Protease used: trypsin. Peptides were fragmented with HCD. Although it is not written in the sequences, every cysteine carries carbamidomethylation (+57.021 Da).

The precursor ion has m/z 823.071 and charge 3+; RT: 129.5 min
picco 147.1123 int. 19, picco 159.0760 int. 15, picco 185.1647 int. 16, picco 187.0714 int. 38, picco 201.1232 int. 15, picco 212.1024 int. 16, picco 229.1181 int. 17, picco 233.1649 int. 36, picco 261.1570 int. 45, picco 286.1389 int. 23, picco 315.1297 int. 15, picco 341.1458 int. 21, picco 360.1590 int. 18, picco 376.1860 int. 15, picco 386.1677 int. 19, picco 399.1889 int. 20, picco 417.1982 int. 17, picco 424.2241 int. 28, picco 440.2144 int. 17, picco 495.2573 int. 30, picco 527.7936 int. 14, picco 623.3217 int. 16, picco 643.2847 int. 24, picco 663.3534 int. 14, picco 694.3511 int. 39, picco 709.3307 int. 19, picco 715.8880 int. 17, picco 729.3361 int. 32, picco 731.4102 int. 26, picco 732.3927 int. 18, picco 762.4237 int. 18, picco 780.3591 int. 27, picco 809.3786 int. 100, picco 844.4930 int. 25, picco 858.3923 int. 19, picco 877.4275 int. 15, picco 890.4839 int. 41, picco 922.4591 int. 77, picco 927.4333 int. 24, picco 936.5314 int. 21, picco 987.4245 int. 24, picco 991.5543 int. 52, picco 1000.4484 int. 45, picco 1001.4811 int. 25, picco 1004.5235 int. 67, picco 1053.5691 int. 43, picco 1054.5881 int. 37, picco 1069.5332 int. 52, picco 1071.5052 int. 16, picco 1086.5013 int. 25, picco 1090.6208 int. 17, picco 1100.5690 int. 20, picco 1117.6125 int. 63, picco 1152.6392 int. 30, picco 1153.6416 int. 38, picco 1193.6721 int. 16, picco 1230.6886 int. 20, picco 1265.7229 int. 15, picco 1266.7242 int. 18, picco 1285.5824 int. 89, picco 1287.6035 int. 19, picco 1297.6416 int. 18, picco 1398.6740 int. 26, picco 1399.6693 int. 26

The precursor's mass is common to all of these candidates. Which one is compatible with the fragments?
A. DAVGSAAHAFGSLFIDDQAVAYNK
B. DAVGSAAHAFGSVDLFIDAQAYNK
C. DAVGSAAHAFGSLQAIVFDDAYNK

B = DAVGSAAHAFGSVDLFIDAQAYNK. How many b and y ions match? 10 for A, 19 for B and 10 for C.

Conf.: 99%
Identified fragments: 147.1123 is y1, 159.0760 is a2, 187.0714 is b2, 261.1570 is y2, 286.1389 is b3, 315.1297 is internal-DAQ, 376.1860 is internal-DLF, 386.1677 is internal-DAQA, 424.2241 is y3, 495.2573 is y4, 623.3217 is y5, 643.2847 is b14^2+, 694.3511 is y6, 709.3307 is b8, 780.3591 is b9, 809.3786 is y7, 922.4591 is y8, 927.4333 is b10, 1069.5332 is y9, 1071.5052 is b12, 1285.5824 is b14, 1297.6416 is y11, 1398.6740 is b15, 1399.6693 is b15 isotope